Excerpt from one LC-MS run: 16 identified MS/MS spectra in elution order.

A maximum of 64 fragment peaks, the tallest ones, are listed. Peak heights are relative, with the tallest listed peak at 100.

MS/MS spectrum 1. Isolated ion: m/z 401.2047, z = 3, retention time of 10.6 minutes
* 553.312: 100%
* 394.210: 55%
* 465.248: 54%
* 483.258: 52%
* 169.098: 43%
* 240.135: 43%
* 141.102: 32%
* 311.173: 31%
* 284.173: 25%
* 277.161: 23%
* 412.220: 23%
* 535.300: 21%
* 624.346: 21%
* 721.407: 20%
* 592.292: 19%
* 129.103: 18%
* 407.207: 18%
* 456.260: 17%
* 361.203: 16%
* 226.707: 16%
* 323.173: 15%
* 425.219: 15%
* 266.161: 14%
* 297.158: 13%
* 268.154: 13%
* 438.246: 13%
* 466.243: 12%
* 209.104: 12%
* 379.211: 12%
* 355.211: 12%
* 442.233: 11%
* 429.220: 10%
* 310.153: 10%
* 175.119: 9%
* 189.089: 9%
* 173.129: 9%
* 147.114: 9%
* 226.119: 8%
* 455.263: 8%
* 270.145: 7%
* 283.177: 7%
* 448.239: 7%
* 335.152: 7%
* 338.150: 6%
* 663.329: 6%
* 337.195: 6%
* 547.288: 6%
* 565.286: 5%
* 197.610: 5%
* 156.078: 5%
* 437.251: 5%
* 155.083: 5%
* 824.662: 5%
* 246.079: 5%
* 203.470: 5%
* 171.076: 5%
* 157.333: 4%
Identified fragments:
* 175.119 = y1
* 189.089 = a2
* 270.145 = b5++
* 335.152 = y2
* 429.220 = y8++
* 442.233 = b4
* 448.239 = y3
* 592.292 = y5
* 663.329 = y6
Top candidate: SEKPPAGSIC(+57.02)R [0.90]
PTMs: carbamidomethylation on C10
Error: +0.1 ppm
Matched intensity: 9%
Organism: Homo sapiens
Precursor neutral mass: 1200.592 Da

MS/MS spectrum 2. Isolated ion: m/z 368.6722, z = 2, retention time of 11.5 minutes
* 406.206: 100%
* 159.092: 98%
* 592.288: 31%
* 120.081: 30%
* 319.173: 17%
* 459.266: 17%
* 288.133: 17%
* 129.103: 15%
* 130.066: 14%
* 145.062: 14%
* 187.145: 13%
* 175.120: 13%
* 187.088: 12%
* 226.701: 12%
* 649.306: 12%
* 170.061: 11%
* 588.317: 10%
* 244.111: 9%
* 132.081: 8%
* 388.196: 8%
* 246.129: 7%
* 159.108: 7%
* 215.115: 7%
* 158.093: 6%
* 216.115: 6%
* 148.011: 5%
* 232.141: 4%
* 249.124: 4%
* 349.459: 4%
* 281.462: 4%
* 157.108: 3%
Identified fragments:
* 145.062 = b2
* 157.108 = y1-H2O
* 158.093 = y1-NH3
* 159.092 = immonium W
* 175.120 = y1
* 215.115 = y2-NH3
* 216.115 = int GW-CO
* 232.141 = y2
* 244.111 = int GW
* 288.133 = y5-NH3++
* 319.173 = y3
* 388.196 = y4-H2O
* 406.206 = y4
* 592.288 = y5
* 649.306 = y6
Top candidate: SGWSSGR [0.99]
PTMs: none
Error: -0.2 ppm
Matched intensity: 67%
Organism: Homo sapiens
Precursor neutral mass: 735.330 Da

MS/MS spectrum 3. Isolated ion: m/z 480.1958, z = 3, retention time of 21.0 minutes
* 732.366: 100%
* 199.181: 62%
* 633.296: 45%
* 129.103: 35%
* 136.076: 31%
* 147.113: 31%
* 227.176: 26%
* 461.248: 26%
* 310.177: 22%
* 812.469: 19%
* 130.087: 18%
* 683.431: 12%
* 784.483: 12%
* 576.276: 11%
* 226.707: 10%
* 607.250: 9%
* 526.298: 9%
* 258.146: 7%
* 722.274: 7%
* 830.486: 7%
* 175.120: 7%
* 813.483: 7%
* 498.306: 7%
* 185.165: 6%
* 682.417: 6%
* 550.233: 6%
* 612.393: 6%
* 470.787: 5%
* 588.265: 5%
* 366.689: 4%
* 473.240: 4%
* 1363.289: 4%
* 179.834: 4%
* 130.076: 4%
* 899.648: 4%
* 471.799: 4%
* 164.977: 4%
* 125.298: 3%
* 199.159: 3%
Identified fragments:
* 129.103 = y1-H2O
* 130.087 = y1-NH3
* 136.076 = immonium Y
* 147.113 = y1
* 310.177 = y2
* 473.240 = y3
* 550.233 = b4
* 588.265 = y4
* 607.250 = b5
* 722.274 = b6
Top candidate: YRDDGDEDYYK [0.99]
PTMs: none
Error: -2.0 ppm
Matched intensity: 28%
Organism: Homo sapiens
Precursor neutral mass: 1437.566 Da

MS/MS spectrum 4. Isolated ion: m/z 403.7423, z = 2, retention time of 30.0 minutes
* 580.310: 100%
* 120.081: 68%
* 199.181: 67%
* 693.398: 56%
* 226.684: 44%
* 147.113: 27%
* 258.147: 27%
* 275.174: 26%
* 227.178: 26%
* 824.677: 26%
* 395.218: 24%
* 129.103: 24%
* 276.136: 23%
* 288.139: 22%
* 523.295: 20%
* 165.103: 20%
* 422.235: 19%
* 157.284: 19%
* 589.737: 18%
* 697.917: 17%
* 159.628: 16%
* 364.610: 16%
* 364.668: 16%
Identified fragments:
* 120.081 = immonium F
* 129.103 = y1-H2O
* 147.113 = y1
* 199.181 = a2
* 227.178 = b2
* 258.147 = y2-NH3
* 275.174 = y2
* 276.136 = int FQ
* 422.235 = y3
* 523.295 = y4
* 580.310 = y5
* 693.398 = y6
Top candidate: ILGTFQK [0.99]
PTMs: none
Error: +0.3 ppm
Matched intensity: 67%
Organism: Homo sapiens
Precursor neutral mass: 805.470 Da

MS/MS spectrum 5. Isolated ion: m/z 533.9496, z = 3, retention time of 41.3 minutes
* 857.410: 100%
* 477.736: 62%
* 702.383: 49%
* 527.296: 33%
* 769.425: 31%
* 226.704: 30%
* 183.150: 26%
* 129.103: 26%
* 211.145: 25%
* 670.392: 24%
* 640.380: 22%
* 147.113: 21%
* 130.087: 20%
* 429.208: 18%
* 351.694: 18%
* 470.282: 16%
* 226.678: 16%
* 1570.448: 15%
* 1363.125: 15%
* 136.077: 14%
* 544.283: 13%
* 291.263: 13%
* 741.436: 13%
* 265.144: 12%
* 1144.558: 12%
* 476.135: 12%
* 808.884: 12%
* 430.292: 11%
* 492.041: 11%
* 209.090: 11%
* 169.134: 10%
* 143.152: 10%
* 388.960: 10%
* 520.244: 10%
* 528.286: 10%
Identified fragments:
* 129.103 = y1-H2O
* 130.087 = y1-NH3
* 147.113 = y1
* 351.694 = y7++
* 527.296 = b5
* 640.380 = b6
* 702.383 = y7
* 769.425 = b7
Top candidate: RAIEGLEEPNGSSLK [0.90]
PTMs: none
Error: +0.4 ppm
Matched intensity: 29%
Organism: Homo sapiens
Precursor neutral mass: 1598.827 Da

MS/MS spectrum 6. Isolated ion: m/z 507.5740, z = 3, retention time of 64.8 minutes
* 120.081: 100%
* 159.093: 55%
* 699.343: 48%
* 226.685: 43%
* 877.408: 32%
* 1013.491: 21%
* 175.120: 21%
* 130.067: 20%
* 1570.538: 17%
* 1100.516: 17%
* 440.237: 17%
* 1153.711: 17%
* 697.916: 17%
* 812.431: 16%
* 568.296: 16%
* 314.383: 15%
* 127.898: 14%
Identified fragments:
* 120.081 = immonium F
* 159.093 = immonium W
* 175.120 = y1
* 440.237 = y3
* 568.296 = y4
* 699.343 = y5
* 812.431 = y6
* 1013.491 = y8
* 1100.516 = y9
Top candidate: FSWSSNLMQHQR [0.99]
PTMs: none
Error: +0.7 ppm
Matched intensity: 64%
Organism: Homo sapiens
Precursor neutral mass: 1519.700 Da

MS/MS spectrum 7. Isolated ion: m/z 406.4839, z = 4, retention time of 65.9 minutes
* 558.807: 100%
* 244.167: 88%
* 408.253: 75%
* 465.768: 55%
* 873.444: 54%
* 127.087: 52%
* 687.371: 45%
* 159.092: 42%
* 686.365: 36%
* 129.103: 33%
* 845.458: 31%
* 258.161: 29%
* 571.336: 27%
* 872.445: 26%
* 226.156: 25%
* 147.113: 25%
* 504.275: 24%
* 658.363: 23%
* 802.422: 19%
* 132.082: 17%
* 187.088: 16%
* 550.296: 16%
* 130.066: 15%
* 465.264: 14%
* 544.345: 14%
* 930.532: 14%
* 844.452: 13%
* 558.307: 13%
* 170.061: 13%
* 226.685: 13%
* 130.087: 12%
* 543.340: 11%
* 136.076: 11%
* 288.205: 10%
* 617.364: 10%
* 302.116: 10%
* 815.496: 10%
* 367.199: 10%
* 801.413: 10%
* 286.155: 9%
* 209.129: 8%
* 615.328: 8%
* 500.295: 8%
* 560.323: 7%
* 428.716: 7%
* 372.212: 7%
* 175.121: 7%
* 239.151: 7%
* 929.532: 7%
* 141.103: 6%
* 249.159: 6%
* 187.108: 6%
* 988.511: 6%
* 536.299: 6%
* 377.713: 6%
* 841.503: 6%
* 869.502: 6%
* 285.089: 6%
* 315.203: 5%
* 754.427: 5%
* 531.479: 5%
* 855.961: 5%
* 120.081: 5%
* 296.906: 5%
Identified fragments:
* 159.092 = immonium W
* 175.121 = y1
* 209.129 = y3++
* 288.205 = y2
* 377.713 = y6++
* 504.275 = y4
* 560.323 = b9++
* 617.364 = y5
* 754.427 = y6
* 841.503 = a7
* 869.502 = b7
Top candidate: KRWEGLVHISELR [0.90]
PTMs: none
Error: +0.8 ppm
Matched intensity: 11%
Organism: Homo sapiens
Precursor neutral mass: 1621.906 Da

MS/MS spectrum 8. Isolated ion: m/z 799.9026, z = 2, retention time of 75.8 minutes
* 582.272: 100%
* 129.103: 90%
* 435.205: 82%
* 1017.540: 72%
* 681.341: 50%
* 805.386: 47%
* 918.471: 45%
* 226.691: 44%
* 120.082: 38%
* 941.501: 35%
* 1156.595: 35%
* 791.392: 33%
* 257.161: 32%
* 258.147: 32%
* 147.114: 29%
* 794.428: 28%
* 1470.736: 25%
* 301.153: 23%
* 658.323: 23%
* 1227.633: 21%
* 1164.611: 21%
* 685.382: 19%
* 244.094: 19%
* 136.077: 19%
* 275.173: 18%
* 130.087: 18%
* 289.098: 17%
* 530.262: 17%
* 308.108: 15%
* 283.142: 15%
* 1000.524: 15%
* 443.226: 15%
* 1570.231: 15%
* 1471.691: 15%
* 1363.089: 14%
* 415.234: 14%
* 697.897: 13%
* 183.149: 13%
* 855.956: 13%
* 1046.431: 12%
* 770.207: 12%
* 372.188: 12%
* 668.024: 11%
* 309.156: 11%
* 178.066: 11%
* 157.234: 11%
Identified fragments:
* 120.082 = immonium F
* 129.103 = y1-H2O
* 130.087 = y1-NH3
* 147.114 = y1
* 244.094 = int GDA
* 257.161 = y2-H2O
* 258.147 = y2-NH3
* 275.173 = y2
* 283.142 = b3-H2O
* 289.098 = int C(+57.02)Q
* 301.153 = b3
* 308.108 = int FC(+57.02)
* 372.188 = b4
* 415.234 = a5
* 435.205 = y3
* 443.226 = b5
* 530.262 = b6
* 582.272 = y4
* 658.323 = b7
* 681.341 = y5
* 791.392 = precursor-NH3++
* 794.428 = y6
* 805.386 = b8
* 918.471 = b9
* 941.501 = y7
* 1000.524 = b10-NH3
* 1017.540 = b10
* 1156.595 = y9
* 1164.611 = b11
* 1227.633 = y10
* 1470.736 = y13
Top candidate: KGDAASQFLVFC(+57.02)QK [0.99]
PTMs: carbamidomethylation on C12
Error: -1.0 ppm
Matched intensity: 82%
Organism: Homo sapiens
Precursor neutral mass: 1597.791 Da

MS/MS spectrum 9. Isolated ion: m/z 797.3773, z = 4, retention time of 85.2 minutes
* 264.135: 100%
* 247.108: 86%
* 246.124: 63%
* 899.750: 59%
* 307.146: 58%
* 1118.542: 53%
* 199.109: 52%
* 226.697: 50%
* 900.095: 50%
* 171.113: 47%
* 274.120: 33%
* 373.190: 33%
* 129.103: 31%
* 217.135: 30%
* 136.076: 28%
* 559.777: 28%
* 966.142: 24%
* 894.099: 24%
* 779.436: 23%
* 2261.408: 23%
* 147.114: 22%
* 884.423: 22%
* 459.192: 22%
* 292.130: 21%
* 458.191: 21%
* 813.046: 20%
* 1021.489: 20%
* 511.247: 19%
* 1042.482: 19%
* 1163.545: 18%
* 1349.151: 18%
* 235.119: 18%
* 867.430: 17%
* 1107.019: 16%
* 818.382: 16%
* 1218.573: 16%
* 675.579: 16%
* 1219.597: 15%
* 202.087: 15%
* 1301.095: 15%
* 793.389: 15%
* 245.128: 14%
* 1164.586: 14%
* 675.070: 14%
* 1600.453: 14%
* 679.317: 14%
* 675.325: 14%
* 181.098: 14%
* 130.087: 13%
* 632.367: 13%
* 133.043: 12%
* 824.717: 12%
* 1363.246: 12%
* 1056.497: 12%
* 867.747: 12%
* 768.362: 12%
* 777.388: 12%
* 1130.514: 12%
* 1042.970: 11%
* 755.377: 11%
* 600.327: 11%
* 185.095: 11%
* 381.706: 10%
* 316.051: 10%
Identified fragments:
* 129.103 = y1-H2O
* 130.087 = y1-NH3
* 133.043 = immonium C(cam)
* 136.076 = immonium Y
* 147.114 = y1
* 264.135 = a2
* 274.120 = b2-H2O
* 292.130 = b2
* 307.146 = y2
* 373.190 = int PFQ
* 511.247 = y8++
* 559.777 = y9++
* 755.377 = y6
* 768.362 = b19+++
* 818.382 = y20+++
* 884.423 = y7
* 899.750 = y22+++
* 1021.489 = y8
* 1042.482 = y17++
* 1118.542 = y9
* 1218.573 = y20-NH3++
* 1219.597 = y10
* 1349.151 = y22++
Top candidate: QYPTPFQLQC(+57.02)HIESTHTPHEFSTIC(+57.02)K [0.90]
PTMs: carbamidomethylation on C10 and carbamidomethylation on C25
Error: +3.2 ppm
Matched intensity: 42%
Organism: Homo sapiens
Precursor neutral mass: 3185.480 Da

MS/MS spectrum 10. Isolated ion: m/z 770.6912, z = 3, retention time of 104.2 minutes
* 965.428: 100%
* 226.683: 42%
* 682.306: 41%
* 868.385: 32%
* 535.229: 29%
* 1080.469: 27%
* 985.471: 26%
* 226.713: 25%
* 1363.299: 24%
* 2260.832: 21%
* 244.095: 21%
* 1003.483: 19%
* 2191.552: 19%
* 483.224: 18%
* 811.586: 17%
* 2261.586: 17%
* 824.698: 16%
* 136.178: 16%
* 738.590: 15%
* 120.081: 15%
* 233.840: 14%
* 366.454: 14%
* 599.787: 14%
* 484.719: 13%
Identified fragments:
* 120.081 = immonium F
* 244.095 = int QD
* 483.224 = y7++
* 535.229 = y4
* 682.306 = y5
* 868.385 = y6
* 965.428 = y7
* 985.471 = b10-H2O
* 1003.483 = b10
* 1080.469 = y8
Top candidate: KGAQDPTAFSVQDPWFC(+57.02)EAR [0.90]
PTMs: carbamidomethylation on C17
Error: -0.8 ppm
Matched intensity: 55%
Organism: Homo sapiens
Precursor neutral mass: 2309.052 Da

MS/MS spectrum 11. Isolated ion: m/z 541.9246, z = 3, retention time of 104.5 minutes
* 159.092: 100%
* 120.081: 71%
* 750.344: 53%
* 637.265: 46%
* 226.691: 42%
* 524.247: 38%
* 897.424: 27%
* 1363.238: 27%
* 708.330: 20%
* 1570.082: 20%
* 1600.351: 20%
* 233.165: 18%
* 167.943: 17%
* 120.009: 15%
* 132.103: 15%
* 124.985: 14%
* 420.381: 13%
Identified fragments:
* 120.081 = immonium F
* 159.092 = immonium W
* 524.247 = b5-NH3
* 637.265 = y5
* 750.344 = y6
* 897.424 = y7
Top candidate: QGQNLWFLC(+57.02)DSQK [0.90]
PTMs: carbamidomethylation on C9
Error: +0.5 ppm
Matched intensity: 60%
Organism: Homo sapiens
Precursor neutral mass: 1622.752 Da

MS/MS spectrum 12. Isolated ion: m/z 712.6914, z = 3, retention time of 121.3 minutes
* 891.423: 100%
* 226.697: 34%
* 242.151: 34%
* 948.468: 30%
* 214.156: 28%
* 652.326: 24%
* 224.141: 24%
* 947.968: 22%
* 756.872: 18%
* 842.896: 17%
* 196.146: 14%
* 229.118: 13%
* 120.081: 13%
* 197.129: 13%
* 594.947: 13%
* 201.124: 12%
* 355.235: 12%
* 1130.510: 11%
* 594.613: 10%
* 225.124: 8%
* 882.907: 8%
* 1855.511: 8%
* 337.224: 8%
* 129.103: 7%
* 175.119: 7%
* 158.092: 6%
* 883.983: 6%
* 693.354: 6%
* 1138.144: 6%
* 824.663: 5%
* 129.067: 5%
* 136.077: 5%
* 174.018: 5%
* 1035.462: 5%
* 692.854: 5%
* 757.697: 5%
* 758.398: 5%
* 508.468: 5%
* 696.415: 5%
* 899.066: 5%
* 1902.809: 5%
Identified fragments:
* 120.081 = immonium F
* 158.092 = y1-NH3
* 175.119 = y1
* 214.156 = a2
* 224.141 = b2-H2O
* 225.124 = b2-NH3
* 242.151 = b2
* 337.224 = b3-H2O
* 355.235 = b3
* 594.613 = y15+++
* 594.947 = y15+++ 13C
* 652.326 = y5
* 756.872 = y12++
* 842.896 = y14++
* 882.907 = y15-NH3++
* 891.423 = y15++
* 947.968 = y16++
* 948.468 = y16++ 13C
* 1035.462 = y8-NH3
Top candidate: QLIPGDEFALREDGLFC(+57.02)R [0.90]
PTMs: carbamidomethylation on C17
Error: +2.5 ppm
Matched intensity: 68%
Organism: Homo sapiens
Precursor neutral mass: 2135.052 Da

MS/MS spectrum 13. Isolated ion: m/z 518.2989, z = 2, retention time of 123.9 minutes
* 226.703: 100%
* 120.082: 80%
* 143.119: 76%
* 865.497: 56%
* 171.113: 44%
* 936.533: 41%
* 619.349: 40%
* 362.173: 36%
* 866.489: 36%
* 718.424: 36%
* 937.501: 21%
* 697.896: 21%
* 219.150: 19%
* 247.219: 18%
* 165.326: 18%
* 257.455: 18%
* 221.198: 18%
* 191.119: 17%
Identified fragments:
* 120.082 = immonium F
* 143.119 = a2
* 171.113 = b2
* 362.173 = int FVD
* 619.349 = y5
* 718.424 = y6
* 865.497 = y7
* 936.533 = y8
Top candidate: VAFVDMLLK [0.99]
PTMs: none
Error: -0.2 ppm
Matched intensity: 59%
Organism: Homo sapiens
Precursor neutral mass: 1034.583 Da

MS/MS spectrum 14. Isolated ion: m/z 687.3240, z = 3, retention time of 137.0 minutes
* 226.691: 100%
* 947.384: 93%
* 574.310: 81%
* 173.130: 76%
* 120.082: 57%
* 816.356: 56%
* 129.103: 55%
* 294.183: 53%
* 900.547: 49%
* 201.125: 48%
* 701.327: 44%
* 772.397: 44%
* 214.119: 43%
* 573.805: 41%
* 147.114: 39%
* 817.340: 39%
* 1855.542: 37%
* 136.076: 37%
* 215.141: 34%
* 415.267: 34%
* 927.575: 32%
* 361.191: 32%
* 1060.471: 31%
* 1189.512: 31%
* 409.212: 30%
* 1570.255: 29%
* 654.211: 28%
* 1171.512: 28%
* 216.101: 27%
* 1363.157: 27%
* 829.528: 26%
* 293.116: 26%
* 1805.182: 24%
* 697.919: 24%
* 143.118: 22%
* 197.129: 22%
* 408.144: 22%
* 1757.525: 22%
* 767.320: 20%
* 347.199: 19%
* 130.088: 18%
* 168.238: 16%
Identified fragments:
* 120.082 = immonium F
* 129.103 = y1-H2O
* 130.088 = y1-NH3
* 136.076 = immonium Y
* 147.114 = y1
* 173.130 = a2
* 201.125 = b2
* 216.101 = int SQ
* 293.116 = int YE
* 294.183 = y2
* 408.144 = int DYE
* 409.212 = y3
* 701.327 = y5
* 772.397 = b8
* 816.356 = y6
* 947.384 = y7
* 1060.471 = y8
* 1171.512 = y9-H2O
* 1189.512 = y9
Top candidate: SLSQEGVAVEIMDYEDFK [0.99]
PTMs: none
Error: +2.2 ppm
Matched intensity: 50%
Organism: Homo sapiens
Precursor neutral mass: 2058.950 Da

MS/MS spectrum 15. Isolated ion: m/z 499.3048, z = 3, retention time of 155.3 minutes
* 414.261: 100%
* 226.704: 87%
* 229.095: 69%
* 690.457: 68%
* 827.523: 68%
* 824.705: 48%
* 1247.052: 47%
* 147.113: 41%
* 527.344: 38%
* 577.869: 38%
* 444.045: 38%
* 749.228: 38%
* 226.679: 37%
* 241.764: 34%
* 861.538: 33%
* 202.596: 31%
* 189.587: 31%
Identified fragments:
* 147.113 = y1
* 229.095 = b3
* 414.261 = y7++
* 527.344 = y9++
* 577.869 = y10++
* 690.457 = y6
* 827.523 = y7
Top candidate: GGNLTLLHFLLGLK [0.90]
PTMs: none
Error: +0.2 ppm
Matched intensity: 50%
Organism: Homo sapiens
Precursor neutral mass: 1494.893 Da

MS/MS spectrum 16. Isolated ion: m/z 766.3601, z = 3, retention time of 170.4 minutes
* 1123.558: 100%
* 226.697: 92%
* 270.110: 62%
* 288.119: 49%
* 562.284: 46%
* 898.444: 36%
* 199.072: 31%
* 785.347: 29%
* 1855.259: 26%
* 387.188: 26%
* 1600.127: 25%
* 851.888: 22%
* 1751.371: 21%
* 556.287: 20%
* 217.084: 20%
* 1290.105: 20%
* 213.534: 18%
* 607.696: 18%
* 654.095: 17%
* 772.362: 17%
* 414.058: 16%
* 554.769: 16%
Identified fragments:
* 199.072 = b2-H2O
* 217.084 = b2
* 270.110 = b3-H2O
* 288.119 = b3
* 387.188 = b4
* 556.287 = y4
* 562.284 = y9++
* 772.362 = b7
* 785.347 = y6
* 898.444 = y7
* 1123.558 = y9
Top candidate: DTAVWQAEC(+57.02)LPQLNDFFSR [0.90]
PTMs: carbamidomethylation on C9
Error: +0.1 ppm
Matched intensity: 60%
Organism: Homo sapiens
Precursor neutral mass: 2296.058 Da

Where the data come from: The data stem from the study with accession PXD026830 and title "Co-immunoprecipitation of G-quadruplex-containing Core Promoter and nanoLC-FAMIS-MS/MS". Sample origin: Homo sapiens. The study asks how G-quadruplex structures in core promoter DNA influence transcription by identifying nuclear proteins that bind a biotin-labeled G4-forming core promoter DNA. Pull-downs with HEK293T nuclear extract were done with or without the G4-stabilizing ligand TMPyP4 (20 µM). Experimental condition: strain: HEK293T; material: nuclear extract; extract: pull-down with biotinylated G4-containing core promoter DNA; treatment: vehicle (DMSO). The digest was prepared with trypsin. The peptide ions were fragmented by HCD; the mass spectrometer was Orbitrap Exploris 480.